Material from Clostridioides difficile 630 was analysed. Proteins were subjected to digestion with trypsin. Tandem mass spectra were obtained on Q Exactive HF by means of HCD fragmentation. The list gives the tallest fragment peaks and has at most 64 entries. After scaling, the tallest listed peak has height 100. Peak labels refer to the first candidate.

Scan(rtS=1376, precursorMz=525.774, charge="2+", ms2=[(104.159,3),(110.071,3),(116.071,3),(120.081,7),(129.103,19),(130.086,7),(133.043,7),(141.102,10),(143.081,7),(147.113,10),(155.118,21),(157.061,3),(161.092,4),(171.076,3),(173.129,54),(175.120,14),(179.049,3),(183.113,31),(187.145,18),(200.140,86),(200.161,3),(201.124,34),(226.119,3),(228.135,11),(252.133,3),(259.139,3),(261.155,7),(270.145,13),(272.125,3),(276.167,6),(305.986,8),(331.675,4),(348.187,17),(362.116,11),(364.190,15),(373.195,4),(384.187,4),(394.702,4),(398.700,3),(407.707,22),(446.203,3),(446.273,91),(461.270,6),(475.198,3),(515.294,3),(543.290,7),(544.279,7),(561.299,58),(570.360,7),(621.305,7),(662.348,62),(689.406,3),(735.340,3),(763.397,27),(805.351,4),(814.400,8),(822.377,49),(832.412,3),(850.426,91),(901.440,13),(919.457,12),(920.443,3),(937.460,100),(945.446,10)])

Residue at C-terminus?
R, that is, arginine.

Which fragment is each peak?
175.120 = y1 +R, 276.167 = y2 +T, 446.273 = y4 +GL, 561.299 = y5 +N[Deamidated], 662.348 = y6 +T, 331.675 = y6^2, 763.397 = y7 +T, 850.426 = y8 +S, 937.460 = y9 +S, 201.124 = b2 +IS, 259.139 = y2-NH3, 543.290 = y5-H2O, 544.279 = y5-NH3, 373.195 = y7-H2O^2, 832.412 = y8-H2O, 919.457 = y9-H2O, 920.443 = y9-NH3, 183.113 = b2-H2O, 270.145 = b3-H2O, 173.129 = a2

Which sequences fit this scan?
{"ISSTTN[Deamidated]GLTR": "secure, 99%"}

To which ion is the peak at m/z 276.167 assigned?
The signal at m/z 276.167 corresponds to y2, namely the last 2 residues (TR), charge 1+.